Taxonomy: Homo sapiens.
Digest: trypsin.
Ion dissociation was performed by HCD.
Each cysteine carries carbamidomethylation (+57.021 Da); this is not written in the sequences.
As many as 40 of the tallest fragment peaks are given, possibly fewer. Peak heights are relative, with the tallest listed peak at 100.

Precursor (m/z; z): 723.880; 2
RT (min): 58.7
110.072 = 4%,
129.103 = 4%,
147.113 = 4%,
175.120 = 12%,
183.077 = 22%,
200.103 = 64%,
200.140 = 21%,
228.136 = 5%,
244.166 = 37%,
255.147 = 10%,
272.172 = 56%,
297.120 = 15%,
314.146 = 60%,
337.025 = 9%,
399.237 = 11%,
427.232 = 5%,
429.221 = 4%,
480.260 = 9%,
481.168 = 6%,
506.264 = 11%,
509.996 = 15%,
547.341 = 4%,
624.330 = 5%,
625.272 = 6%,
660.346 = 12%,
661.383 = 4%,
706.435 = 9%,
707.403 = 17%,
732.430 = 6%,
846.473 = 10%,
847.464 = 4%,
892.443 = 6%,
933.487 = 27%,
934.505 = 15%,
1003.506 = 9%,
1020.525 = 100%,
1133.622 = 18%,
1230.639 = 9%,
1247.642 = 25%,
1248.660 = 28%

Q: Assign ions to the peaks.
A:
mz,ion
147.113,y1
547.341,y4
661.383,y5
732.430,y6
846.473,y7
933.487,y8
1020.525,y9
1133.622,y10
1247.642,y11
624.330,y11++
200.103,b2
314.146,b3
427.232,b4
129.103,y1-H2O
1003.506,y9-NH3
1230.639,y11-NH3
183.077,b2-NH3
297.120,b3-NH3
399.237,a4
200.140,int NI-CO
228.136,int NI

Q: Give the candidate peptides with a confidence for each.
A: AQNISSNANMLRK - secure, 99%

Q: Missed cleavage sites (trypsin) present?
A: n = 1; after R12.